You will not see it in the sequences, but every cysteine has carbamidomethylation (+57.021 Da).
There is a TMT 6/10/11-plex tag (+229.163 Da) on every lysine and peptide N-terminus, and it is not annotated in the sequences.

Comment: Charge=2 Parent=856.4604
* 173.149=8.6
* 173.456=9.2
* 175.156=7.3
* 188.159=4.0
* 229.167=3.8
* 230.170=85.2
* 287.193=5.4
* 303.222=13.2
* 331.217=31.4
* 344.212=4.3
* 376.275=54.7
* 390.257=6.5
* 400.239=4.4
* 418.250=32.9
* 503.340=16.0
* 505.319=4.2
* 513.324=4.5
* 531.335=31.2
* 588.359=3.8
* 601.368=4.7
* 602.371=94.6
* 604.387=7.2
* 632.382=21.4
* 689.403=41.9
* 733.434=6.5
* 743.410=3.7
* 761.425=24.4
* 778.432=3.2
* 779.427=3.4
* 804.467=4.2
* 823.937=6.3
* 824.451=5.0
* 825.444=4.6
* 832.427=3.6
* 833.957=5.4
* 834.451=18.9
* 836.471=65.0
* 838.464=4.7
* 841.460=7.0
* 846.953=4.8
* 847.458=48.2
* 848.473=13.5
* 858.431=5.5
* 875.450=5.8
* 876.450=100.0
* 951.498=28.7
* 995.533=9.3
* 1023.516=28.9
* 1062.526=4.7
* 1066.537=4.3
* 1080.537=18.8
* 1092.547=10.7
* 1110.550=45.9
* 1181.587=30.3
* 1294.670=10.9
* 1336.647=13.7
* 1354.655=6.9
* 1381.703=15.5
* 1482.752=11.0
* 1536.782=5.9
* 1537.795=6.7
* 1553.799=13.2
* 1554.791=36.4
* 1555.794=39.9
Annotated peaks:
y1: 376.275
y2: 505.319
y3: 602.371
y4: 689.403
y5: 836.471
y6: 951.498
y7: 1080.537
y8: 1181.587
y9: 1294.670
y10: 1381.703
b1: 331.217
b2: 418.250
b3: 531.335
b4: 632.382
b5: 761.425
b6: 876.450
b7: 1023.516
b8: 1110.550
b10: 1336.647
y7-H2O: 1062.526
b2-H2O: 400.239
b3-H2O: 513.324
b5-H2O: 743.410
b8-H2O: 1092.547
a1: 303.222
a2: 390.257
a3: 503.340
a4: 604.387
a5: 733.434
precursor-H2O 2+: 847.458
intact tag: 230.170
Proposed peptides:
#1 TSLTEDFSPEK (99%)
Modifications: only the fixed ones
Formula: C70[13C]8H124N14[15N]2O26
Precursor mass error: -1.1 ppm
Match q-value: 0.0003
Observed mass: 1710.906 Da
Residues the ladder does not order: none

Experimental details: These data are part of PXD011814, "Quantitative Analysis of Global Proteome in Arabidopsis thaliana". Sample species: Arabidopsis thaliana. Conditions of this sample: material: seedling. Digestion enzyme: trypsin. Acquisition: HCD on Q Exactive.